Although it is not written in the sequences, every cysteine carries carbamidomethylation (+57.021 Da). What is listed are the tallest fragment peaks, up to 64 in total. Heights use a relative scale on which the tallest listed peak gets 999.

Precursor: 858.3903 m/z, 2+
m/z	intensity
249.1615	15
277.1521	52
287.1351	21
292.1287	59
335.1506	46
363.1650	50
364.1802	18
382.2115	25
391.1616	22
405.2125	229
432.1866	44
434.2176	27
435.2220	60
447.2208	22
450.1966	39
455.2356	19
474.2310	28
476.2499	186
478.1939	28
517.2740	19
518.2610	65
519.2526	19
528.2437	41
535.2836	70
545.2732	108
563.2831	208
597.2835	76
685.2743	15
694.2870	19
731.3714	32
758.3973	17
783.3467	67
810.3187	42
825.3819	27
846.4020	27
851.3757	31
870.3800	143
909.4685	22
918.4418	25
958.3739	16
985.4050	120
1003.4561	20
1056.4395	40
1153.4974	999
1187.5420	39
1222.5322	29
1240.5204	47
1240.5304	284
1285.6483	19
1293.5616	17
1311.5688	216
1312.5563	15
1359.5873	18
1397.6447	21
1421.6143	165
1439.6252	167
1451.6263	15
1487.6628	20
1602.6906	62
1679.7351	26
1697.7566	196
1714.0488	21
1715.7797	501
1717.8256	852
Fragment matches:
mz,ion
335.1506,y2 +CR
434.2176,y3 +V
597.2835,y4 +Y
783.3467,y6 +GE
870.3800,y7 +S
985.4050,y8 +D
1056.4395,y9 +A
1153.4974,y10 +P
1240.5304,y11 +S
1311.5688,y12 +A
1439.6252,y13 +Q
1602.6906,y14 +Y
277.1521,b2 +LY
405.2125,b3 +Q
476.2499,b4 +A
563.2831,b5 +S
731.3714,b7 +PA
846.4020,b8 +D
1293.5616,y12-18
1421.6143,y13-18
545.2732,b5-18
249.1615,a2
1715.7797,prec
287.1351,internal-QAS
292.1287,internal-YQ
363.1650,internal-YQA
450.1966,internal-YQAS
Best hit: LYQASPADSGEYVCR
Probability: 0.99
Close rivals: none found
Modifications: only the fixed ones | Theoretical neutral mass: 1714.7621 Da | Mass error: +2.3 ppm | Matched intensity: 66% | Bonds covered: 12 of 14 | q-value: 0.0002 | Protein: Basement membrane-specific heparan sulfate proteoglycan core protein (HSPG2, P98160) | Position in protein: 2394-2408 | Measured neutral mass: 1714.766 Da

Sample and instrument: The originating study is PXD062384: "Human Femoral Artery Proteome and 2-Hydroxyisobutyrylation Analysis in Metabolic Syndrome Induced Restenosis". The sample under study is from Homo sapiens. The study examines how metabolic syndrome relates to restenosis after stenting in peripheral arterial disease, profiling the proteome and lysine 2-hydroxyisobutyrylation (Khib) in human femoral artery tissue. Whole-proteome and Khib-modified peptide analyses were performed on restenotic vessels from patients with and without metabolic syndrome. Protease used: trypsin. Instrument = timsTOF Pro. The software merged each recognised isotope cluster into one peak at charge 1.